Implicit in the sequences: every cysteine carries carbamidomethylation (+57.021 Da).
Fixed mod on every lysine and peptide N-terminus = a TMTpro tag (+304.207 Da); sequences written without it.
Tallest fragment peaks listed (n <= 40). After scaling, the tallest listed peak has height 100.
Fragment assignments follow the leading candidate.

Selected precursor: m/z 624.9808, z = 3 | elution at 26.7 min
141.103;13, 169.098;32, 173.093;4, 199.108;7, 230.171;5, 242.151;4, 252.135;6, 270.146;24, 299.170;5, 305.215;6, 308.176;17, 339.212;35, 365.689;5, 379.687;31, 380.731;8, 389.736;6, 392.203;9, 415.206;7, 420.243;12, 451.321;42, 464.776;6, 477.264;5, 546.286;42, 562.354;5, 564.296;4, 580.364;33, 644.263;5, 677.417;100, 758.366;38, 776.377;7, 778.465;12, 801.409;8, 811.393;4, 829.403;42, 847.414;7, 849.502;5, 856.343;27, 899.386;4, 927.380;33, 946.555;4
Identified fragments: 451.321 = y1, 580.364 = y2, 677.417 = y3, 339.212 = y3++, 778.465 = y4, 389.736 = y4++, 849.502 = y5, 946.555 = y6, 420.243 = b1, 477.264 = b2, 644.263 = b3, 856.343 = b5, 927.380 = b6, 562.354 = y2-H2O, 380.731 = y4-H2O++, 464.776 = y6-H2O++, 546.286 = b3-H3PO4, 758.366 = b5-H3PO4, 829.403 = b6-H3PO4, 899.386 = a6, 141.103 = internal AP-CO, 169.098 = internal AP, 173.093 = internal AT, 199.108 = internal TP, 252.135 = internal PAT-H2O, 270.146 = internal PAT, 305.215 = cleaved tag
Likeliest peptide: DGS[Phospho]PDAPATPEK
Confidence in the match: secure, 99%
Calculated mass: 1871.9163 Da; Share of listed intensity explained: 83%; Backbone bonds with an ion: 10 of 11; Protein: Microtubule-associated protein 2 (Map2, P20357); Protein positions: 1350-1361; Organism: Mus musculus; Precursor neutral mass: 1871.921 Da; Residues whose order the peaks leave open: P4-D5

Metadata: The origin of the sample is Mus musculus. Sample conditions: strain: C57BL/6J; material: substantia nigra; extract: phosphopeptide enrichment (Fe-NTA); method: TMTpro multiplex, Orbitrap LC-MS/MS; mixed conditions: alpha-synuclein monomer or preformed fibril injection, normoxia (21% oxygen) or hypoxia (11% oxygen). The digest was prepared with trypsin. The data were collected using HCD fragmentation.